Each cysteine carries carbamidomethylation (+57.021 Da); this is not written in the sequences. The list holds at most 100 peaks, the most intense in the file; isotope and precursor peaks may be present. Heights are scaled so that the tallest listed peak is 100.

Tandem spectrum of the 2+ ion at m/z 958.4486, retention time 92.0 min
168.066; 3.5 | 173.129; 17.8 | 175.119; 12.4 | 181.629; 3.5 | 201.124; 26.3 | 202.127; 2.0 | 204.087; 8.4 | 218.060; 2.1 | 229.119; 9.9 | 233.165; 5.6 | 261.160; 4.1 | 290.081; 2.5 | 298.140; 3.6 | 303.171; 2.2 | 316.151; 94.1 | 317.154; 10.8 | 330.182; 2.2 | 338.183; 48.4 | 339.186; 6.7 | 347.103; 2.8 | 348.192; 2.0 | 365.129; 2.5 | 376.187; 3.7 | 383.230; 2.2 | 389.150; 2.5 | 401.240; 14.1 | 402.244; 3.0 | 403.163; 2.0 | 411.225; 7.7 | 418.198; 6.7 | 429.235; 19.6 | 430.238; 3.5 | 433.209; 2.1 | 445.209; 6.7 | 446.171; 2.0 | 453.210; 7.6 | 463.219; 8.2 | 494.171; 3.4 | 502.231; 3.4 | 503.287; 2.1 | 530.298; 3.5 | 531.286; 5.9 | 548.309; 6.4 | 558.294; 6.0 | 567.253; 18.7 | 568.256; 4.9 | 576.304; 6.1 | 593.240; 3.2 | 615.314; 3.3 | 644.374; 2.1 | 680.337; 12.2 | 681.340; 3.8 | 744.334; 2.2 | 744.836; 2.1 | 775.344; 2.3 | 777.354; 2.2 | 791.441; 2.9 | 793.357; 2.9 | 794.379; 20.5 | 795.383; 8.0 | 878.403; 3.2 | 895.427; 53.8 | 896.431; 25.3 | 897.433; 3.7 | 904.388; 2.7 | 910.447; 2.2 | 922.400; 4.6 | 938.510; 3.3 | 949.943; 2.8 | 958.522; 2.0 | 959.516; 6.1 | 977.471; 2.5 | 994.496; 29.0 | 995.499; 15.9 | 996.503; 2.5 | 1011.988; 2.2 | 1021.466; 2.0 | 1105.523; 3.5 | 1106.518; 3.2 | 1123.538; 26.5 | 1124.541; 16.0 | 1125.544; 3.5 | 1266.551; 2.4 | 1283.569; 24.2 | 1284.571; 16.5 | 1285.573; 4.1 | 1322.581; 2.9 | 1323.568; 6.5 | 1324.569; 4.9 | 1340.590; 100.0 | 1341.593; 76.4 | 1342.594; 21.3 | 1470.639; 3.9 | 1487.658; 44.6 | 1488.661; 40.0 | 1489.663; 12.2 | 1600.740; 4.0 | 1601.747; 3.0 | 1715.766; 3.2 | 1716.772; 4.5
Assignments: 175.119 = y1, 338.183 = y2, 453.210 = y3, 567.253 = y4, 680.337 = y5, 794.379 = y6, 895.427 = y7, 994.496 = y8, 1123.538 = y9, 1283.569 = y10, 1340.590 = y11, 1487.658 = y12, 744.334 = y12²⁺, 1600.740 = y13, 1715.766 = y14, 201.124 = b2, 316.151 = b3, 429.235 = b4, 576.304 = b5, 793.357 = b7, 922.400 = b8, 1021.466 = b9, 777.354 = y6-NH3, 878.403 = y7-NH3, 977.471 = y8-NH3, 1105.523 = y9-H2O, 1266.551 = y10-NH3, 1322.581 = y11-H2O, 1323.568 = y11-NH3, 1470.639 = y12-NH3, 298.140 = b3-H2O, 411.225 = b4-H2O, 558.294 = b5-H2O, 615.314 = b6-H2O, 775.344 = b7-H2O, 904.388 = b8-H2O, 173.129 = a2, 401.240 = a4, 548.309 = a5, 949.943 = precursor-NH3²⁺, 218.060 = GC internal, 229.119 = LD internal, 233.165 = LF-CO internal, 261.160 = LF internal, 290.081 = CE internal, 347.103 = GCE internal, 365.129 = FGC internal, 376.187 = DLF internal, 389.150 = CEV internal, 433.209 = DLFG internal, 446.171 = GCEV internal, 494.171 = FGCE internal, 202.127 = b2 iso1, 317.154 = b3 iso1, 339.186 = y2 iso1, 402.244 = a4 iso1, 430.238 = b4 iso1, 568.256 = y4 iso1, 681.340 = y5 iso1, 744.836 = y12²⁺ iso1, 795.383 = y6 iso1, 896.431 = y7 iso1, 897.433 = y7 iso2, 995.499 = y8 iso1, 996.503 = y8 iso2, 1106.518 = y9-H2O iso1, 1124.541 = y9 iso1, 1125.544 = y9 iso2, 1284.571 = y10 iso1, 1285.573 = y10 iso2, 1324.569 = y11-NH3 iso1, 1341.593 = y11 iso1, 1342.594 = y11 iso2, 1488.661 = y12 iso1, 1489.663 = y12 iso2, 1601.747 = y13 iso1, 1716.772 = y14 iso1
Candidates, best first:
#1 SLDLFGCEVTNLNDYR: 0.99
Calculated monoisotopic mass: 1914.8782 Da
Matched intensity: 92%
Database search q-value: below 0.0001
Precursor neutral mass: 1914.883 Da
Order not shown by the fragments: S1-L2

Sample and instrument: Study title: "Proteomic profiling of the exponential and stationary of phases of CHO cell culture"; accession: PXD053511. The material is from Cricetulus griseus. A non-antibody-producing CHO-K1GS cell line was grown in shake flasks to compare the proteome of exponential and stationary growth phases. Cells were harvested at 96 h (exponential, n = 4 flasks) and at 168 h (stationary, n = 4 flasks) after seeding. Recorded for this sample: strain: CHO-K1GS (non-antibody producing); material: cell pellet; medium: CD FortiCHO with 4 mM L-glutamine; treatment: cycloheximide before harvest; dose: 100 µg/ml for 5 min; time: 96 h (exponential phase). Enzyme used for proteolysis: trypsin. Which instrument and fragmentation? Orbitrap Eclipse and HCD.